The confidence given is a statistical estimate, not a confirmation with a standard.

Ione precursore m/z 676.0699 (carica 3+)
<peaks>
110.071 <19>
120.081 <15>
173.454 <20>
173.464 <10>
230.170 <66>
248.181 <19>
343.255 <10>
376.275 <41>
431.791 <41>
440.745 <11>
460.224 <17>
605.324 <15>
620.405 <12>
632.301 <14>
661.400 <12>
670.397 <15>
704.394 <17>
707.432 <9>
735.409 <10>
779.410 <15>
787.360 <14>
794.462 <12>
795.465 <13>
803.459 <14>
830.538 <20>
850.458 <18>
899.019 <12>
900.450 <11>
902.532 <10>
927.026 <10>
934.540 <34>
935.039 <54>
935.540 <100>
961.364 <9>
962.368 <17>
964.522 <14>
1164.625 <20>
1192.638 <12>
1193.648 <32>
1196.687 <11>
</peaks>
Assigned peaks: imm F at 120.081, cleaved tag at 230.170, y1 at 376.275, y3++ at 431.791, b3 at 605.324, precursor-NH3+++ at 670.397, b4 at 704.394, b5 at 803.459, b6 at 902.532, b8 at 1164.625
Call: [+229.1629]-NFNVVVFDK[+229.1629]EK[+229.1629]
Conf.: near certain, 99%
PTMs: a TMT 6/10/11-plex tag on the N-terminus, a TMT 6/10/11-plex tag on K9 and a TMT 6/10/11-plex tag on K11; Molecular formula: C86[13C]12H155N18[15N]3O24; Backbone bonds with an ion: 6 of 10; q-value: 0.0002; Source protein: Protein disulfide-isomerase-like protein of the testis (PDILT, Q8N807); Residues: 396-406; Taxon: Homo sapiens; Neutral mass: 2025.188 Da; Order taken from the database: N1-N3, F7-D8, K9-E10

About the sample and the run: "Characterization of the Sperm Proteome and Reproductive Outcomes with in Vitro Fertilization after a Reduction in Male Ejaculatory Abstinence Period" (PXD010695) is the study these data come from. The sample analysed here came from Homo sapiens. Sample conditions: material: sperm from semen; clinical group: normal. For digestion, trypsin was used. Acquired on Orbitrap Fusion with HCD.